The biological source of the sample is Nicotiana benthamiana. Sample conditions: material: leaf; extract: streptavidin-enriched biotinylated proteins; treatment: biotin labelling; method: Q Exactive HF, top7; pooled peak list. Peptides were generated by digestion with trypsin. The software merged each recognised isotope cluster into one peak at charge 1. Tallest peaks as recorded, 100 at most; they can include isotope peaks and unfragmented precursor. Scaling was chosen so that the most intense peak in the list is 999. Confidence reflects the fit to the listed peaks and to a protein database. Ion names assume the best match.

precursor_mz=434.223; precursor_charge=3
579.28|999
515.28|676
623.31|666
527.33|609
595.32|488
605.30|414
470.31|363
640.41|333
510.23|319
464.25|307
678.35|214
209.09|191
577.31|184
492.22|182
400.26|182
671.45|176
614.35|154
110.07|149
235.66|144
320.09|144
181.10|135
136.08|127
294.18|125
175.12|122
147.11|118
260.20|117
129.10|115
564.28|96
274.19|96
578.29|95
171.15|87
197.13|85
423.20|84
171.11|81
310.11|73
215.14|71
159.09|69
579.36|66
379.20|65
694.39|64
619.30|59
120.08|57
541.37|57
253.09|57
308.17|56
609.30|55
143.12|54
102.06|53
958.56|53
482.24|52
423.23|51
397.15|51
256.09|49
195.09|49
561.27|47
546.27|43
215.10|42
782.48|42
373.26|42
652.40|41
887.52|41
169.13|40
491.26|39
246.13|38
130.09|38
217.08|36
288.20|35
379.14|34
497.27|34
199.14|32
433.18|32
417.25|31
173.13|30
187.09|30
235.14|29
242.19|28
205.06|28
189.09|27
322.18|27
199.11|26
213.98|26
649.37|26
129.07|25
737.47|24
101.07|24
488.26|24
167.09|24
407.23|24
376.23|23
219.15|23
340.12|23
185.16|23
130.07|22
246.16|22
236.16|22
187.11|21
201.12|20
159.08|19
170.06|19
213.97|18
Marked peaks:
- 147.11: y1
- 260.20: y2
- 407.23: y3
- 464.25: y4
- 579.28: y5
- 678.35: y6
- 171.11: b2
- 308.17: b3
- 423.20: b4
- 510.23: b5
- 623.31: b6
- 129.10: y1-H2O
- 130.09: y1-NH3
- 242.19: y2-H2O
- 400.26: y4-CH4SO
- 515.28: y5-CH4SO
- 561.27: y5-H2O
- 614.35: y6-CH4SO
- 492.22: b5-H2O
- 605.30: b6-H2O
- 143.12: a2
- 482.24: a5
- 595.32: a6
- 310.11: internal GHD
- 320.09: internal DGM(ox)
- 340.12: internal HDS
- 397.15: internal GHDS
- 433.18: internal DGM(ox)L
- 110.07: H immonium
Shortlist:
1. LGHDSLVDGM(ox)LK [almost certain, 99%]
Modified residues: oxidation on M10; Theoretical neutral mass: 1299.6493 Da; Bonds covered: 10 of 11; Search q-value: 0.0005; Observed mass: 1299.647 Da; Order not fixed by the main ion series: L1-G2